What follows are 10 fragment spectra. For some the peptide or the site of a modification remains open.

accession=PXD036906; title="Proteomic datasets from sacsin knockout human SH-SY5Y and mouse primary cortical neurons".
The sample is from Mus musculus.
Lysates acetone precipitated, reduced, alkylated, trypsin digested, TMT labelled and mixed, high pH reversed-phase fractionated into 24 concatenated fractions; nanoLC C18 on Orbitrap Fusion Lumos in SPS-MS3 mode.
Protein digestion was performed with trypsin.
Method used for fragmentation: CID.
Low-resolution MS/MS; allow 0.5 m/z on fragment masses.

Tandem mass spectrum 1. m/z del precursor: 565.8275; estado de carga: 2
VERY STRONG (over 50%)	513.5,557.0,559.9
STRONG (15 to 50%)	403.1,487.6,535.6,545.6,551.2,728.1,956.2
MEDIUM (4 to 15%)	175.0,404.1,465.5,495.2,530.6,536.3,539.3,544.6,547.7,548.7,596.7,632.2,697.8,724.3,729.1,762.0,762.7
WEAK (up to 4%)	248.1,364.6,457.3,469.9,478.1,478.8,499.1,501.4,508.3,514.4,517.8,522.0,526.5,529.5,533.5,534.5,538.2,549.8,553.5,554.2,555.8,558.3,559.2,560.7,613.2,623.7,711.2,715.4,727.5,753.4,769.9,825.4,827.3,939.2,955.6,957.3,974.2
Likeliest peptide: [+229.1629]-LRNDVER, probability 80%
Neutral mass: 1129.640 Da
Identified fragments: 175.0 is y1, 364.6 is b4++, 403.1 is y3, 404.1 is y3 M+1, 557.0 is precursor-H2O++, 632.2 is y5, 728.1 is b4, 729.1 is b4 M+1

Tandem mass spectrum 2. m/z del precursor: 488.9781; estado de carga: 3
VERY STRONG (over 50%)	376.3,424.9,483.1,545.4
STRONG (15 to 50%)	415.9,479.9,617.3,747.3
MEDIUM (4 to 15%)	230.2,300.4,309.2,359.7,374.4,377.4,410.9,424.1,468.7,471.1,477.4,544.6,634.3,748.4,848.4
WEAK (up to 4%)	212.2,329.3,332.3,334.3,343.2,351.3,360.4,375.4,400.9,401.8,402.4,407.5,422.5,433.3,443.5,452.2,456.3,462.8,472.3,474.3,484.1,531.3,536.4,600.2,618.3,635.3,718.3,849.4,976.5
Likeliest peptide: [+229.1629]-YIQLTQLK[+229.1629], probability 99%
Modifications: a TMT 6/10/11-plex tag on the N-terminus and a TMT 6/10/11-plex tag on K8
Formula: C63[13C]8H119N13[15N]2O17
Precursor mass error: +0.5 ppm
Explained intensity: 84%
Neutral mass: 1463.912 Da
Identified fragments: 309.2 is y3++, 359.7 is y4++, 374.4 is b4++, 376.3 is y1, 377.4 is y1 M+1, 415.9 is b5-H2O++ or y5++, 424.9 is b5++, 472.3 is y2-NH3, 479.9 is b6-H2O++ or y6++, 483.1 is precursor-H2O+++, 545.4 is b7++, 617.3 is y3, 618.3 is y3 M+1, 634.3 is b3, 635.3 is b3 M+1, 718.3 is y4, 747.3 is b4, 748.4 is b4 M+1, 848.4 is b5, 849.4 is b5 M+1, 976.5 is b6

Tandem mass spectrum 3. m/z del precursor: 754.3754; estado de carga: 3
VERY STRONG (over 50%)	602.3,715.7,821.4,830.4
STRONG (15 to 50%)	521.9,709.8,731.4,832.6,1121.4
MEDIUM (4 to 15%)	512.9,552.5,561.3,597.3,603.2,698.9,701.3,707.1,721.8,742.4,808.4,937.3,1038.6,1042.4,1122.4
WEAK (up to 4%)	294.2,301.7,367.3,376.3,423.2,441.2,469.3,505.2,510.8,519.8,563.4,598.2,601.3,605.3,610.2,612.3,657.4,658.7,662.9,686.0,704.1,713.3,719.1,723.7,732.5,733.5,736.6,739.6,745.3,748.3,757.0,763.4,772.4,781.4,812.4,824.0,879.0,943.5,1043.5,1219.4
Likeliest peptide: [+229.1629]-HTEPNETT[+79.9663]PLTEPEK[+229.1629], probability 99%
Modifications: a TMT 6/10/11-plex tag on the N-terminus, phosphorylation on T8 and a TMT 6/10/11-plex tag on K15
Formula: C89[13C]8H156N21[15N]2O36P
Precursor mass error: +0.6 ppm
Explained intensity: 81%
Neutral mass: 2260.104 Da
Identified fragments: 301.7 is y3++, 376.3 is y1, 469.3 is b6++, 512.9 is y7-H2O++, 521.9 is y7++, 561.3 is b8-H3PO4++, 563.4 is y8-H3PO4++, 597.3 is b3, 598.2 is b3 M+1, 601.3 is b8-H2O++, 602.3 is y3, 603.2 is y3 M+1, 612.3 is y8++, 662.9 is y9++, 715.7 is b10++, 721.8 is precursor-H3PO4+++, 731.4 is y4, 732.5 is y4 M+1, 757.0 is b11-H2O++, 781.4 is b12-H3PO4++, 808.4 is b5, 821.4 is b12-H2O++, 830.4 is b12++, 832.6 is y5, 937.3 is b6, 943.5 is b14++, 1038.6 is b7, 1042.4 is y7, 1043.5 is y7 M+1, 1121.4 is b8-H3PO4, 1122.4 is b8-H3PO4 M+1, 1219.4 is b8

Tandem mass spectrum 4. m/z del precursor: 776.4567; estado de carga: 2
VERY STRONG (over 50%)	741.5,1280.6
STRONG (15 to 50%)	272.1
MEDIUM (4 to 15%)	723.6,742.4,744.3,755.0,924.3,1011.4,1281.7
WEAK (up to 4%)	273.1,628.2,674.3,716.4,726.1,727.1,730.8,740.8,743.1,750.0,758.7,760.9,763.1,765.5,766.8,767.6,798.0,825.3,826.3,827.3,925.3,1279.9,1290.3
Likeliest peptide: [+229.1629]-AALQLVVSPGDPR, probability 90%
Modifications: a TMT 6/10/11-plex tag on the N-terminus
Formula: C66[13C]4H119N18[15N]O20
Precursor mass error: +0.3 ppm
Explained intensity: 45%
Neutral mass: 1550.899 Da
Identified fragments: 272.1 is y2, 726.1 is b5, 825.3 is b6, 924.3 is b7, 925.3 is b7 M+1, 1011.4 is b8, 1280.6 is b11, 1281.7 is b11 M+1

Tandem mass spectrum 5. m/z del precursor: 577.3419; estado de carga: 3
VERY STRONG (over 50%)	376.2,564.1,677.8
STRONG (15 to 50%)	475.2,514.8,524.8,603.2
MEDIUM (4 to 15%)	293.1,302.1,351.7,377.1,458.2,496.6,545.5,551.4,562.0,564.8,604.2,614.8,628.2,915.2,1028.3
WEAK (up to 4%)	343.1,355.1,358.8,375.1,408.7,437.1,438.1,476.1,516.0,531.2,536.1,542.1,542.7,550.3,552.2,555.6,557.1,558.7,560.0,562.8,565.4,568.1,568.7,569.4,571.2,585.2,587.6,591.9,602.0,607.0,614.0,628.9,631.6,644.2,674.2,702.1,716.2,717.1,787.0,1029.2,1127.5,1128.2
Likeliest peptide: [+229.1629]-EALDEQLVQVK[+229.1629], probability 99%
Modifications: a TMT 6/10/11-plex tag on the N-terminus and a TMT 6/10/11-plex tag on K11
Formula: C71[13C]8H134N16[15N]2O24
Precursor mass error: +0.6 ppm
Explained intensity: 68%
Neutral mass: 1729.004 Da
Identified fragments: 302.1 is y3++, 351.7 is y4++, 376.2 is y1, 377.1 is y1 M+1, 475.2 is y2, 476.1 is y2 M+1, 514.8 is b7++, 564.1 is b8++, 603.2 is y3, 604.2 is y3 M+1, 628.2 is b9++, 677.8 is b10++, 1127.5 is b8

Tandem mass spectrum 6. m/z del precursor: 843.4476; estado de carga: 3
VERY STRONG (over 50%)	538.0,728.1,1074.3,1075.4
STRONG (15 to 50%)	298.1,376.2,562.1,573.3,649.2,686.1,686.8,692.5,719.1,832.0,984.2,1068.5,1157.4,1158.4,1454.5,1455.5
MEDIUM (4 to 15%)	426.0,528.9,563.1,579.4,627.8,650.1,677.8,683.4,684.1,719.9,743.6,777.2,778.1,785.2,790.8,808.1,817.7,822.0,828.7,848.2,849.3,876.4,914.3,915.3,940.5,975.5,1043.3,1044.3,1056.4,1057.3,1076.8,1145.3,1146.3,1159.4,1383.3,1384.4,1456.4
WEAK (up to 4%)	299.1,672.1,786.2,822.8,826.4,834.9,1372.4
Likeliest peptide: [+229.1629]-LSELLEENPEAPEAQSWK[+229.1629], probability 99%
Modifications: a TMT 6/10/11-plex tag on the N-terminus and a TMT 6/10/11-plex tag on K18
Formula: C107[13C]8H180N24[15N]2O37
Precursor mass error: -0.1 ppm
Explained intensity: 79%
Neutral mass: 2527.321 Da
Identified fragments: 376.2 is y1, 538.0 is y7++, 562.1 is y2, 563.1 is y2 M+1, 573.3 is y8++, 627.8 is b9++, 649.2 is y3, 650.1 is y3 M+1, 672.1 is b4, 686.8 is y10++, 692.5 is b10++, 719.1 is b11-H2O++ or b11-NH3++, 728.1 is b11++, 743.6 is y11++, 777.2 is y4, 778.1 is y4 M+1, 785.2 is b5, 786.2 is b5 M+1, 832.0 is b13-H2O++, 848.2 is y5, 876.4 is b14++, 914.3 is b6, 915.3 is b6 M+1, 940.5 is b15++, 984.2 is b16++, 1043.3 is b7, 1044.3 is b7 M+1, 1056.4 is y7-H2O, 1057.3 is y7-NH3, 1068.5 is b17-NH3++ or b17-H2O++, 1074.3 is y7, 1075.4 is y7 M+1, 1076.8 is b17++, 1145.3 is y8, 1157.4 is b8, 1158.4 is b8 M+1, 1383.3 is b10, 1454.5 is b11

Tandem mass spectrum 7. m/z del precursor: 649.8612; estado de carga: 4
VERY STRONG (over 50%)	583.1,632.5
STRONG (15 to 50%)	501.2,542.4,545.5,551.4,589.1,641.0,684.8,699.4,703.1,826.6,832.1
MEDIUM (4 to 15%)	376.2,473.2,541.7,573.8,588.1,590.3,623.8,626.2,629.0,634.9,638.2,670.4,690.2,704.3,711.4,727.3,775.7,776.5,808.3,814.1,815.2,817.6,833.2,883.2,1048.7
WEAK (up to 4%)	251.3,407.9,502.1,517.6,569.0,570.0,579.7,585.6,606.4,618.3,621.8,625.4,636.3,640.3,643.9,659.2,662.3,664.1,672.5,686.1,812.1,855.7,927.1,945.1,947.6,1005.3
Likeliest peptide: [+229.1629]-PGIDK[+229.1629]LPIEETLEDSPQTR, probability 99%
Modifications: a TMT 6/10/11-plex tag on the N-terminus and a TMT 6/10/11-plex tag on K5
Formula: C108[13C]8H192N26[15N]2O38
Precursor mass error: -0.2 ppm
Explained intensity: 22%
Neutral mass: 2595.416 Da
Identified fragments: 501.2 is y4, 502.1 is y4 M+1, 541.7 is b6++, 588.1 is y5, 686.1 is y6-NH3, 703.1 is y6, 711.4 is b9++, 814.1 is y14++ or y7-H2O, 826.6 is b11++, 832.1 is y7, 833.2 is y7 M+1, 883.2 is b12++, 945.1 is y8

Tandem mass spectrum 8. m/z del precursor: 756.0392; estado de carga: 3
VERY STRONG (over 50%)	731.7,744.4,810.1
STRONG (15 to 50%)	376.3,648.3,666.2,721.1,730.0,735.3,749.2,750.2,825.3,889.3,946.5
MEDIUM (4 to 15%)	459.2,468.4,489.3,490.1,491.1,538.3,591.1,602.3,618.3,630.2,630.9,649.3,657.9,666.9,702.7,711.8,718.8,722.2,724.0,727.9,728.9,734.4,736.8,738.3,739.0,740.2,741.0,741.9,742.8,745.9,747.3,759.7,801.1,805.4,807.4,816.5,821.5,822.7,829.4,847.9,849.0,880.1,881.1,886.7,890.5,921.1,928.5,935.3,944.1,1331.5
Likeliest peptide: [+229.1629]-EMQYFM[+15.9949]QQWTGTNK[+229.1629], probability 70% or [+229.1629]-EM[+15.9949]QYFMQQWTGTNK[+229.1629], probability 30%
Same sequence; the site is what is uncertain.
Neutral mass: 2265.096 Da
Identified fragments for the first candidate: 376.3 is y1, 468.4 is y6++, 490.1 is y2 or b2, 591.1 is y3, 602.3 is b7++, 618.3 is b3, 630.2 is y4-H2O, 648.3 is y4, 649.3 is y4 M+1, 666.2 is b8++, 734.4 is y10-H2O++, 749.2 is y5, 750.2 is precursor-H2O+++, 759.7 is b9++, 810.1 is b10++, 825.3 is y11++, 829.4 is b11-H2O++, 889.3 is y12++ or b12++, 935.3 is y6, 1331.5 is b8

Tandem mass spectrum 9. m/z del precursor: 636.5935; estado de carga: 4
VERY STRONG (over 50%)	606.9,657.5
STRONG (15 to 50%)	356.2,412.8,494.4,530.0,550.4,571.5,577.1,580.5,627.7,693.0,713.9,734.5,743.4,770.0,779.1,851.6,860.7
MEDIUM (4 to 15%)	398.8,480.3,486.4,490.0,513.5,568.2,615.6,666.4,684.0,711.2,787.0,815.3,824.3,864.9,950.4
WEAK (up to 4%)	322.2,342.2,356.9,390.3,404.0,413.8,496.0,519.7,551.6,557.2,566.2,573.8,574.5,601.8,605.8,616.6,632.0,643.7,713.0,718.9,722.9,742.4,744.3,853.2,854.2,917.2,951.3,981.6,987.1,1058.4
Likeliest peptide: [+229.1629]-HSQELYATATLQRPGSLAAGSR, probability 99%
Modifications: a TMT 6/10/11-plex tag on the N-terminus
Formula: C106[13C]4H180N33[15N]O35
Precursor mass error: -0.2 ppm
Explained intensity: 75%
Neutral mass: 2542.345 Da
Identified fragments: 356.2 is b4++, 390.3 is y4, 412.8 is b5++, 486.4 is y10++, 494.4 is b6++, 530.0 is b7++, 550.4 is y11++, 577.1 is b13+++, 580.5 is b8++, 606.9 is y12++, 657.5 is y13++, 666.4 is b10++, 684.0 is y14-H2O++, 693.0 is y14++, 711.2 is b4, 713.9 is b11-H2O++, 722.9 is b11++, 734.5 is y15-H2O++, 743.4 is y15++, 770.0 is y16-H2O++, 779.1 is y16++, 787.0 is b12++, 824.3 is b5, 860.7 is y17++, 917.2 is y18++

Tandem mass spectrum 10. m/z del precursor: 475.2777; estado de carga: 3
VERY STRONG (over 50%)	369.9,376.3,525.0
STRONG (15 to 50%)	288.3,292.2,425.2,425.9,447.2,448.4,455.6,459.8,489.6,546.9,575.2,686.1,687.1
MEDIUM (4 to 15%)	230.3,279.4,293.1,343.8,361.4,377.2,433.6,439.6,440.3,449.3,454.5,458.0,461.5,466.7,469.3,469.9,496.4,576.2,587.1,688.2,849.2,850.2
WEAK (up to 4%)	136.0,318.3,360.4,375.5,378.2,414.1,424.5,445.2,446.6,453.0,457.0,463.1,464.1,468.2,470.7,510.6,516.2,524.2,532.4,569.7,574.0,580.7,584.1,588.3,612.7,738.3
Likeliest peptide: [+229.1629]-EDLVYQAK[+229.1629], probability 98%
Modifications: a TMT 6/10/11-plex tag on the N-terminus and a TMT 6/10/11-plex tag on K8
Formula: C59[13C]8H108N12[15N]2O19
Precursor mass error: -0.8 ppm
Explained intensity: 58%
Neutral mass: 1422.811 Da
Identified fragments: 136.0 is Imm-Y, 288.3 is y3++, 369.9 is y4++, 376.3 is y1, 377.2 is y1 M+1, 425.2 is b5++, 447.2 is y2, 469.3 is precursor-H2O+++, 489.6 is b6++, 525.0 is b7++, 575.2 is y3, 576.2 is y3 M+1, 587.1 is b3, 686.1 is b4, 738.3 is y4, 849.2 is b5